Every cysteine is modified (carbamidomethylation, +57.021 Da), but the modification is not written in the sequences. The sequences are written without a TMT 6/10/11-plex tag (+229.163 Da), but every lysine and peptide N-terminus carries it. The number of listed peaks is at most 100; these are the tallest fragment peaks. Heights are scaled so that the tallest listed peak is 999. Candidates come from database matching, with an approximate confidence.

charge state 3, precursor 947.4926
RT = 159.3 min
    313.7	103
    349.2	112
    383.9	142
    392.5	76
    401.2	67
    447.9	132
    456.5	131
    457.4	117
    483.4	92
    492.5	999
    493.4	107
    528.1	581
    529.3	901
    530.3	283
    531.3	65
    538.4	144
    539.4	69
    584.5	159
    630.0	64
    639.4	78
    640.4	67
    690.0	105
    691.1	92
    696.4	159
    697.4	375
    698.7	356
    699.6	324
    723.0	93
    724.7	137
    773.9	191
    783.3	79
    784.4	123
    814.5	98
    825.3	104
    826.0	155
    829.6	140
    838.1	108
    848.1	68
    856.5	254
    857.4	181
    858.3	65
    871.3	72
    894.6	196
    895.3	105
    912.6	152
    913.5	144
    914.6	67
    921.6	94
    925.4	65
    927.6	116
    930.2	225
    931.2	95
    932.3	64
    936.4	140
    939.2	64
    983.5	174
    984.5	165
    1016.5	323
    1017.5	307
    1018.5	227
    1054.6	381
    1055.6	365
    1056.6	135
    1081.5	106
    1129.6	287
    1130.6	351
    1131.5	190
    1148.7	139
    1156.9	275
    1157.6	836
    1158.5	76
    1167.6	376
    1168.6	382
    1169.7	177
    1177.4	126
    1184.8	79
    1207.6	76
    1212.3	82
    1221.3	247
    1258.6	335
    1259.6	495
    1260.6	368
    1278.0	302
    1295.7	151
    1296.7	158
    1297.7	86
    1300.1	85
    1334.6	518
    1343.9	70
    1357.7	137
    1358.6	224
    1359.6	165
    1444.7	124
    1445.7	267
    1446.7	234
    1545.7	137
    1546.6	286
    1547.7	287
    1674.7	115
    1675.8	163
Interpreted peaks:
m/z 401.2: y3
m/z 492.5: b8^2
m/z 529.3: b3
m/z 530.3: b3 isotope
m/z 538.4: y4
m/z 539.4: y4 isotope
m/z 630.0: y10^2
m/z 639.4: y5
m/z 690.0: b12-18^2
m/z 696.4: y6
m/z 697.4: b5
m/z 723.0: y12^2
m/z 784.4: b6
m/z 856.5: y7
m/z 912.6: b7
m/z 983.5: b8
m/z 1016.5: y8
m/z 1054.6: b9
m/z 1129.6: y9
m/z 1156.9: y21^2
m/z 1167.6: b10
m/z 1258.6: y10
m/z 1295.7: b11
m/z 1357.7: y11
m/z 1444.7: y12
m/z 1545.7: y13
Top hit: ALDPASQAALQTSVELCCGTHLLR
Reliability: near certain
Calculated mass: 2839.4523 Da
Error: +1.3 ppm
Backbone bonds with an ion: 18 of 23
Protein match: Alanine--tRNA ligase, mitochondrial (AARS2, Q5JTZ9)
Protein positions: 733-756
Protein's organism: Homo sapiens
Measured neutral mass: 2839.456 Da

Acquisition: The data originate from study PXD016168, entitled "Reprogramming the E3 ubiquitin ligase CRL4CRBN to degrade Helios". The biological material was derived from Homo sapiens. Digestion of the proteins employed trypsin. Note that the data were acquired on Orbitrap Fusion Lumos with CID fragmentation. Expect fragment mass errors of up to 0.5 m/z.